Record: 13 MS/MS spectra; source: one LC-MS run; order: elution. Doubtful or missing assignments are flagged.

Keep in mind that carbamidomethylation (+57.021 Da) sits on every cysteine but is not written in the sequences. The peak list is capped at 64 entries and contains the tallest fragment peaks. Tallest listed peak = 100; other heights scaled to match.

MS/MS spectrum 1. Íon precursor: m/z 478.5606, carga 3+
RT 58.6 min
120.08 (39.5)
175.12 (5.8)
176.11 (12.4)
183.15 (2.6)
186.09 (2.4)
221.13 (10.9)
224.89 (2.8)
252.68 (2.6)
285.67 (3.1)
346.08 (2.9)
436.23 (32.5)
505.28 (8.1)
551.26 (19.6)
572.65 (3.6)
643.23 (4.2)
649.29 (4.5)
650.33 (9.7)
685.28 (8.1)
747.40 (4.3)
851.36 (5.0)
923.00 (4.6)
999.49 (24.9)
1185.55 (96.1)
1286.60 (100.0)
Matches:
1. FTGEVEVVDGGFR plus a sodium ion in place of a proton (+21.982 Da), site not determined (90%)
Neutral mass: 1432.660 Da
What each peak is:
120.08 → Imm-F
175.12 → y1+
221.13 → a2+
436.23 → y4+
551.26 → y5+
650.33 → y6+
685.28 → b6+
999.49 → y9+
1185.55 → y11+
1286.60 → y12+

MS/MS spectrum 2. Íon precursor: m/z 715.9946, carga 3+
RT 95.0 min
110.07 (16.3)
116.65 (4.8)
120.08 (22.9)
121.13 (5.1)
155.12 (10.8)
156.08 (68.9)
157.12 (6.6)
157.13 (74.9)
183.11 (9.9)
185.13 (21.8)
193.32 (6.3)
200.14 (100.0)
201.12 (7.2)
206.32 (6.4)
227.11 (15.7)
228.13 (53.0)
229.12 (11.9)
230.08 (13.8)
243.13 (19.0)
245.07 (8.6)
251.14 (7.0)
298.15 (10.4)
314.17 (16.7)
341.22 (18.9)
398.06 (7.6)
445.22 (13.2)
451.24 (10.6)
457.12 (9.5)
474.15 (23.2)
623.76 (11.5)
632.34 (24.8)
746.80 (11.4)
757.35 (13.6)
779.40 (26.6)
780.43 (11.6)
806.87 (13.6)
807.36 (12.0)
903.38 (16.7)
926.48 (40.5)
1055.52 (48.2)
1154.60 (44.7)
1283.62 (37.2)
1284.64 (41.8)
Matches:
1. NLLEALNDQM[Oxidation]NHEYFAAH (90%)
Mods: oxidation on M10 | Calculated monoisotopic mass: 2144.9586 Da | Share of listed intensity explained: 39% | Cleavages seen: 7 of 17 | Species: Staphylococcus aureus | Neutral mass: 2144.962 Da | Termini: one end was not made by the enzyme
What each peak is:
110.07 → Imm-H
120.08 → Imm-F
156.08 → y1+
200.14 → a2+
227.11 → y2+
228.13 → b2+
298.15 → y3+
314.17 → int LEA
341.22 → b3+
445.22 → y4+
623.76 → y10-NH3++
746.80 → y12++
903.38 → y15++

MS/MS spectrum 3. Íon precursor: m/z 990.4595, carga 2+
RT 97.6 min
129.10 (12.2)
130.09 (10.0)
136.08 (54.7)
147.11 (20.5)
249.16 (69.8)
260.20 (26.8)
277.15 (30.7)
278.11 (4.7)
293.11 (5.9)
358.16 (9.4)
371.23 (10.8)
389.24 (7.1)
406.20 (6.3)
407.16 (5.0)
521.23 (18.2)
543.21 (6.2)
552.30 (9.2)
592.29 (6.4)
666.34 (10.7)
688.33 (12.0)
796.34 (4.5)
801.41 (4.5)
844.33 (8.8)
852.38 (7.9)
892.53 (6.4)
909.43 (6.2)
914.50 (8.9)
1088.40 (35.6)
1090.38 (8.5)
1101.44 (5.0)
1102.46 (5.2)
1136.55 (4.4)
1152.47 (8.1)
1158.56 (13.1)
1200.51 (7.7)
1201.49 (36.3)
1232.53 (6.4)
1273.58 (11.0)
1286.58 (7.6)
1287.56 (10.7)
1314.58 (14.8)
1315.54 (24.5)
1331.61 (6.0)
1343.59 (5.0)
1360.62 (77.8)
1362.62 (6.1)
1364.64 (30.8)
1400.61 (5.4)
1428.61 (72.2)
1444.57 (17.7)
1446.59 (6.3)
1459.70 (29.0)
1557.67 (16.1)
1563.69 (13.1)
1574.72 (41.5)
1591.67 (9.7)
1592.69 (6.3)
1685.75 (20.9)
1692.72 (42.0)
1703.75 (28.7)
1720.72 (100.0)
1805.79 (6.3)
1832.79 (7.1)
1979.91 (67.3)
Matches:
1. YLEDVSDEDIINYEIK + a sodium ion in place of a proton (+21.982 Da) (site open) (90%)
Species: Staphylococcus aureus | Neutral mass: 1978.904 Da
What each peak is:
129.10 → y1-H2O+
130.09 → y1-NH3+
136.08 → Imm-Y
147.11 → y1+
249.16 → a2+
260.20 → y2+
277.15 → b2+
278.11 → int NY
293.11 → int YE
358.16 → int LED
371.23 → y3-H2O+
389.24 → y3+
406.20 → b3+
407.16 → int NYE
521.23 → b4+
552.30 → y4+
666.34 → y5+
852.38 → y14++
892.53 → y7+
1088.40 → b9+
1158.56 → y9+
1201.49 → b10+
1273.58 → y10+
1286.58 → a11+
1314.58 → b11+
1343.59 → y11-NH3+
1360.62 → y11+
1400.61 → a12+
1428.61 → b12+
1459.70 → y12+
1557.67 → y13-NH3+
1563.69 → a13+
1574.72 → y13+
1591.67 → b13+
1685.75 → y14-H2O+
1692.72 → a14+
1703.75 → y14+
1720.72 → b14+
1979.91 → prec+

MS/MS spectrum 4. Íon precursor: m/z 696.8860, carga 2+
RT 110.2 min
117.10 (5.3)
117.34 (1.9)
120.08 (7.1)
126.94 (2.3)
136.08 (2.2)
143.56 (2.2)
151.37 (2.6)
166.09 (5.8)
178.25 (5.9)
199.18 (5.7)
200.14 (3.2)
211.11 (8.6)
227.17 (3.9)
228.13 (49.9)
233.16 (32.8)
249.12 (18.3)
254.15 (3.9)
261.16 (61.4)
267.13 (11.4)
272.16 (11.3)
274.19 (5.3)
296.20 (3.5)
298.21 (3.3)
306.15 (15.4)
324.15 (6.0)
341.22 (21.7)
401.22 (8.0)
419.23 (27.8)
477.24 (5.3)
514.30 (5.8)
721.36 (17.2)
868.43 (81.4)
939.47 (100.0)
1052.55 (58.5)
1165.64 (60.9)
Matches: unassigned
Neutral mass: 1391.757 Da

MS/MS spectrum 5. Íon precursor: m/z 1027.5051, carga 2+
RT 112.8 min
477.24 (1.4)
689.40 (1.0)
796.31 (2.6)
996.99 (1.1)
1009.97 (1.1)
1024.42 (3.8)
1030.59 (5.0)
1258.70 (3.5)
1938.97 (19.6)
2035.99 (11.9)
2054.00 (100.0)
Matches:
1. DAGLTNSDIDEVILVGGSTR, carrying a sodium ion in place of a proton (+21.982 Da) at an undetermined site (40%)
Neutral mass: 2052.996 Da
What each peak is:
477.24 → y5+
689.40 → y7+
796.31 → b8+
1024.42 → b10+
1030.59 → y10+
1258.70 → y12+
1938.97 → y19+
2054.00 → prec+

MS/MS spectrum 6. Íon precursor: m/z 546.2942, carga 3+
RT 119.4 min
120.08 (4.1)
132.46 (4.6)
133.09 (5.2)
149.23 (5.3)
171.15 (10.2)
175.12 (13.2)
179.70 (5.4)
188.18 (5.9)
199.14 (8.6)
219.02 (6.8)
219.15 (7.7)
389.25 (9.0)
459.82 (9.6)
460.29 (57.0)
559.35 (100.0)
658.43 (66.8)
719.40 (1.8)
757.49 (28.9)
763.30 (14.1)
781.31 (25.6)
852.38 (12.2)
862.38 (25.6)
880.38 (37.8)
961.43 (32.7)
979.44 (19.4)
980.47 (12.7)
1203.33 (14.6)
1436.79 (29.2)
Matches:
1. EAGFDPAAVVVVATIR plus a sodium ion in place of a proton (+21.982 Da), site not determined (90%)
Neutral mass: 1635.861 Da
What each peak is:
120.08 → Imm-F
171.15 → int VV-CO
175.12 → y1+
199.14 → int VV
389.25 → y3+
460.29 → y4+
559.35 → y5+
658.43 → y6+
757.49 → y7+
763.30 → b8-H2O+
781.31 → b8+
862.38 → b9-H2O+
880.38 → b9+
979.44 → b10+
1436.79 → y14+

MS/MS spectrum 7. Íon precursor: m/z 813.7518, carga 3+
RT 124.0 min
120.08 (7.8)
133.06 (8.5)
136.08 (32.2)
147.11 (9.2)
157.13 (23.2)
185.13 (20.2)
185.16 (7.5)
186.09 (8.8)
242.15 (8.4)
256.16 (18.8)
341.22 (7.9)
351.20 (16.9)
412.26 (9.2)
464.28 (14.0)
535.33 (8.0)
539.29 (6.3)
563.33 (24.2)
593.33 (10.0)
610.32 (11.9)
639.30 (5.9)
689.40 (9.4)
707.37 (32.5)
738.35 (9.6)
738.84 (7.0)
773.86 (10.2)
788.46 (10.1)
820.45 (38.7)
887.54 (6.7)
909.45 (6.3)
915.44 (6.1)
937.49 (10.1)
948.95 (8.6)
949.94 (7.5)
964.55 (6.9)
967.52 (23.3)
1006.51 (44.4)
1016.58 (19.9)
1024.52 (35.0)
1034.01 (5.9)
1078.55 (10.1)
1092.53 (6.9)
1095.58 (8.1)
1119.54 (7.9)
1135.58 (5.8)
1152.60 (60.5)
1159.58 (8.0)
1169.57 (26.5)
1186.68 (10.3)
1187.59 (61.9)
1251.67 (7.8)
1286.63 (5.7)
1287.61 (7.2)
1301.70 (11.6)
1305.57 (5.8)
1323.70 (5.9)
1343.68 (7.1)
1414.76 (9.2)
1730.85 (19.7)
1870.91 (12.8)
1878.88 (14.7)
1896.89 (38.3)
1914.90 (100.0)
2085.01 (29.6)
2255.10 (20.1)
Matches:
1. AGLLAHPNYSYVGQFLNELGFK at M+1 (90%)
Mods: none | Calculated monoisotopic mass: 2437.2430 Da | Share of listed intensity explained: 55% | Cleavages seen: 14 of 21 | Neutral mass: 2438.234 Da (M+1 peak)
What each peak is:
120.08 → Imm-F
136.08 → Imm-Y
147.11 → y1+
157.13 → int LA-CO
185.13 → int LA
186.09 → int GQ
242.15 → b3+
351.20 → y3+
464.28 → y4+
535.33 → a6+
539.29 → y9-H2O++
563.33 → b6+
593.33 → y5+
707.37 → y6+
820.45 → y7+
937.49 → b9+
967.52 → y8+
1006.51 → b10-H2O+
1024.52 → b10+
1034.01 → y18-NH3++
1078.55 → y9-NH3+
1095.58 → y9+
1135.58 → y10-NH3+
1152.60 → y10+
1159.58 → a11+
1169.57 → b11-H2O+
1187.59 → b11+
1251.67 → y11+
1286.63 → b12+
1343.68 → b13+

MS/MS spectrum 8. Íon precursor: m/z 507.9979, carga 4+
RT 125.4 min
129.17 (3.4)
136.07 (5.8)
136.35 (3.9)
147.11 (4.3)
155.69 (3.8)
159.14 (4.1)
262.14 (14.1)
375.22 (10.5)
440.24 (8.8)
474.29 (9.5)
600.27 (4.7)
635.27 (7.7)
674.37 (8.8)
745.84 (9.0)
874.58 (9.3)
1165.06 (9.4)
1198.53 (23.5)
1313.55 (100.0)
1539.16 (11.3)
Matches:
1. TGAPLVYELTDDLEVIDK + a calcium ion in place of two protons (+37.947 Da) (site open) (40%)
Neutral mass: 2027.962 Da
What each peak is:
136.07 → Imm-Y
147.11 → y1+
262.14 → y2+
375.22 → y3+
440.24 → b5+
474.29 → y4+
1198.53 → b11+
1313.55 → b12+

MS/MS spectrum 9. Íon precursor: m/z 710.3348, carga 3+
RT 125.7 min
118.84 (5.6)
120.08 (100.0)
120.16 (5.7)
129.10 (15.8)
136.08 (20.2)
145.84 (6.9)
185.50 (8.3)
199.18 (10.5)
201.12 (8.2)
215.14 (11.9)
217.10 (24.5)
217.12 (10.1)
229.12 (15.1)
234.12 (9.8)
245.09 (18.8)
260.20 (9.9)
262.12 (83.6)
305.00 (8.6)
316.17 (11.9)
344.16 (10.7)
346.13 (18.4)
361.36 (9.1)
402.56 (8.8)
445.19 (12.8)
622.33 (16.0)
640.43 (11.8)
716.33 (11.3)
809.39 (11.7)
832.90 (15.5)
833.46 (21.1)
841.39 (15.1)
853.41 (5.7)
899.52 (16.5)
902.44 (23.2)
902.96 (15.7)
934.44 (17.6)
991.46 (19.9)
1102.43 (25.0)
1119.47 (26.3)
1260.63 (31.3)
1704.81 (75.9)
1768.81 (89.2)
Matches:
1. FNVSEEVYEIFQNTM[Oxidation]LK and a sodium ion in place of a proton (+21.982 Da), position not fixed by the fragments (40%)
Neutral mass: 2127.983 Da
What each peak is:
120.08 → Imm-F
129.10 → y1-H2O+
136.08 → Imm-Y
201.12 → int EV-CO
229.12 → int EV
234.12 → a2+
245.09 → b2-NH3+
260.20 → y2+
262.12 → b2+
344.16 → b3-NH3+
622.33 → y5+
809.39 → y13-CH4SO++
833.46 → y7-CH4SO+
841.39 → y13++
902.44 → y15-CH4SO++
934.44 → y15++
991.46 → y16++
1102.43 → b9-NH3+
1119.47 → b9+
1704.81 → y14-CH4SO+
1768.81 → y14+

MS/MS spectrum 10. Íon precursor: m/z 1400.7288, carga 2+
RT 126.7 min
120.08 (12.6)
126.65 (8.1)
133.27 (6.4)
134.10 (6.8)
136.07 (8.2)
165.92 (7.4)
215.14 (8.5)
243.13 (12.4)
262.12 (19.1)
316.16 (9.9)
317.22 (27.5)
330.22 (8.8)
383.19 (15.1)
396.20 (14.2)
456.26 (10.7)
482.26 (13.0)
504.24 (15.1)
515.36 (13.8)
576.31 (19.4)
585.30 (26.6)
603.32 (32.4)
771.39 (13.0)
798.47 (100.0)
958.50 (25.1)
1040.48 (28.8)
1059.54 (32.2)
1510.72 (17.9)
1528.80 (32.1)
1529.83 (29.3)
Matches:
1. ELFNVIQADEIGADIITCPADVVK[Acetyl]K (40%)
Neutral mass: 2799.443 Da
What each peak is:
120.08 → Imm-F
215.14 → a2+
243.13 → b2+
262.12 → int FN
317.22 → y2+
383.19 → int PADV
482.26 → int PADVV
504.24 → b4+
515.36 → y4+
585.30 → b5-H2O+
603.32 → b5+
798.47 → y7+
958.50 → y8+
1059.54 → y9+
1528.80 → y14+

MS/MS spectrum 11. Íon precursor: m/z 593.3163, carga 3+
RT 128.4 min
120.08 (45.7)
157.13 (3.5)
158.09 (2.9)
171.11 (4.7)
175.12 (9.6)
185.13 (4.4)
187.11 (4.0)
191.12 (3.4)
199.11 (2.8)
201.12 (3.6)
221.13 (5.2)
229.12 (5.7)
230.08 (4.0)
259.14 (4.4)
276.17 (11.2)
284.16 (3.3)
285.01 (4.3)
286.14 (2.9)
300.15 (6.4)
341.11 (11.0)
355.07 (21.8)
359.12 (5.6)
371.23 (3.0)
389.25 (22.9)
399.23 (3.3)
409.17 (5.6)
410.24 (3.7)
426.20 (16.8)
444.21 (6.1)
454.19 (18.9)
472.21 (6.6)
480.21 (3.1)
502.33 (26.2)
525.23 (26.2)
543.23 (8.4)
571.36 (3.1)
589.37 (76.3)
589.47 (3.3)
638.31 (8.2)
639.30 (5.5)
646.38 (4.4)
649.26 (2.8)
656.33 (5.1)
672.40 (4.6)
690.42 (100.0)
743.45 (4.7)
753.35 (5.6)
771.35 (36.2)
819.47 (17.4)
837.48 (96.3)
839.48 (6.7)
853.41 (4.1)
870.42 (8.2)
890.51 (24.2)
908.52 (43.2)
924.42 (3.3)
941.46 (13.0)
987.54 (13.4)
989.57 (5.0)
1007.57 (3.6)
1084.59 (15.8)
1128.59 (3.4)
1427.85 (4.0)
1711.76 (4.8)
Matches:
1. EN[Deamidated]NIAIDVAFTSLLTR (55%)
2. ENN[Deamidated]IAIDVAFTSLLTR (40%)
The doubt is over which residue is modified.
Species: Staphylococcus aureus | Neutral mass: 1776.927 Da
What each peak is, assuming the first:
120.08 → Imm-F
157.13 → int IA-CO
158.09 → y1-NH3+
171.11 → int VA
175.12 → y1+
185.13 → int IA
201.12 → int SL
229.12 → int ID
230.08 → int N[Deamidated]N
259.14 → y2-NH3+
276.17 → y2+
286.14 → int DVA
300.15 → int AID
341.11 → b3-H2O+
359.12 → b3+
389.25 → y3+
399.23 → int AIDV
410.24 → y7-H2O++
454.19 → b4-H2O+
472.21 → b4+
502.33 → y4+
525.23 → b5-H2O+
571.36 → y5-H2O+
589.37 → y5+
638.31 → b6-H2O+
639.30 → b6-NH3+
656.33 → b6+
672.40 → y6-H2O+
690.42 → y6+
753.35 → b7-H2O+
771.35 → b7+
819.47 → y7-H2O+
837.48 → y7+
853.41 → b8-NH3+
870.42 → b8+
890.51 → y8-H2O+
908.52 → y8+
924.42 → b9-NH3+
941.46 → b9+
989.57 → y9-H2O+

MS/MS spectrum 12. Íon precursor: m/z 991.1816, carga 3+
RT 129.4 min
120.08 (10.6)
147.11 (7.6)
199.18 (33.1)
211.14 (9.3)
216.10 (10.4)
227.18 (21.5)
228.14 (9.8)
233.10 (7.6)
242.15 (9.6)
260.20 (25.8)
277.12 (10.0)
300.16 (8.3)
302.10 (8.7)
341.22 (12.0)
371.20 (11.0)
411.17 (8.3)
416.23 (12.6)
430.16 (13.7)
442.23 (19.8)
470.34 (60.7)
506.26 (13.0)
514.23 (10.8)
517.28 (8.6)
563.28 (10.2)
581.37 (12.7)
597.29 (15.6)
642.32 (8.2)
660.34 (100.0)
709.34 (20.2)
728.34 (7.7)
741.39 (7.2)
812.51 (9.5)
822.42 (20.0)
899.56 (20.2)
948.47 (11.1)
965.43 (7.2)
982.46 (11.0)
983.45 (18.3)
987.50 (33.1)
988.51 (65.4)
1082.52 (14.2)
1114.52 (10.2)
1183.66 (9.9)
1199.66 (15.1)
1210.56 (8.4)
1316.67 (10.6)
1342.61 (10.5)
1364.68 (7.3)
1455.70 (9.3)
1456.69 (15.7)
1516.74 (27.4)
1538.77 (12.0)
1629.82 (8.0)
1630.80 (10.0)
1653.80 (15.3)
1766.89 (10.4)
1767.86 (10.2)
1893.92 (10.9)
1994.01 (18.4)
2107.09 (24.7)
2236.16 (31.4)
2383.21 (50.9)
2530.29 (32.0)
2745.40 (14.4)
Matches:
1. LLNTFFELVQIDSETGNESTIQPILK plus a sodium ion in place of a proton (+21.982 Da), site not determined (90%)
Species: Staphylococcus aureus | Neutral mass: 2970.523 Da
What each peak is:
120.08 → Imm-F
147.11 → y1+
199.18 → a2+
211.14 → int PI
216.10 → int NT
227.18 → b2+
228.14 → int LN
242.15 → int QI
260.20 → y2+
277.12 → int FE
341.22 → b3+
470.34 → y4+
581.37 → y5-NH3+
899.56 → y8+
988.51 → y18-H2O++
1199.66 → y11+
1364.68 → y24-NH3++
1538.77 → y14+
1653.80 → y15+
1766.89 → y16+
1994.01 → y18+
2107.09 → y19+
2236.16 → y20+
2383.21 → y21+
2530.29 → y22+
2745.40 → y24+

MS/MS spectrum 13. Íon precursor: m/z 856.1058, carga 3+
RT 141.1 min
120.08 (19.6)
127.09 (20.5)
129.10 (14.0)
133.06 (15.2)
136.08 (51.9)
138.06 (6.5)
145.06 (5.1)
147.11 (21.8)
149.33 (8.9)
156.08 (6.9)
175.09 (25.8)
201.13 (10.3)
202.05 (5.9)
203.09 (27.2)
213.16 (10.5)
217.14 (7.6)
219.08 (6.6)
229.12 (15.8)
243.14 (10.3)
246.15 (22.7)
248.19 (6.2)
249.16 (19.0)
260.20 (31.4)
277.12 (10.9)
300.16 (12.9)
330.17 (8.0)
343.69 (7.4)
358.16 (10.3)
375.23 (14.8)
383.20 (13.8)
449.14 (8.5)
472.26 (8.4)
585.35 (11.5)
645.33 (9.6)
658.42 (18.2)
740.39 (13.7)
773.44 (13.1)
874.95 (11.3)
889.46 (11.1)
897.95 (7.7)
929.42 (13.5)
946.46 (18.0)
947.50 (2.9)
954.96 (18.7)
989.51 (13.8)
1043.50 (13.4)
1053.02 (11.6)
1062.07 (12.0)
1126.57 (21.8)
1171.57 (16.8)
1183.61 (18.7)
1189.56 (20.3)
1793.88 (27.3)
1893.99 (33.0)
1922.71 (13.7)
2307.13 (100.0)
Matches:
1. AMLEDLAILTGAQVITDDLGLDLK with a calcium ion in place of two protons (+37.947 Da) (unlocalised) (40%)
Neutral mass: 2565.296 Da
What each peak is:
129.10 → y1-H2O+
147.11 → y1+
175.09 → a2+
203.09 → b2+
260.20 → y2+
300.16 → int DLA
358.16 → int LED
375.23 → y3+
658.42 → y6+
773.44 → y7+
947.50 → y18++
1793.88 → b17+
1893.99 → y18+
2307.13 → b22+

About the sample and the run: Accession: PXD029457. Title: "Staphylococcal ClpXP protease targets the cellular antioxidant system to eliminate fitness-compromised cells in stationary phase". The sample is from Staphylococcus aureus. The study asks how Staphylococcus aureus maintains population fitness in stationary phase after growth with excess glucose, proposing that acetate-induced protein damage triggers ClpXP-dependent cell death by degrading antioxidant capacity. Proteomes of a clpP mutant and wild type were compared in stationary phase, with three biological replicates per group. enzyme=trypsin. Mass spectrometer used: Orbitrap Fusion Lumos.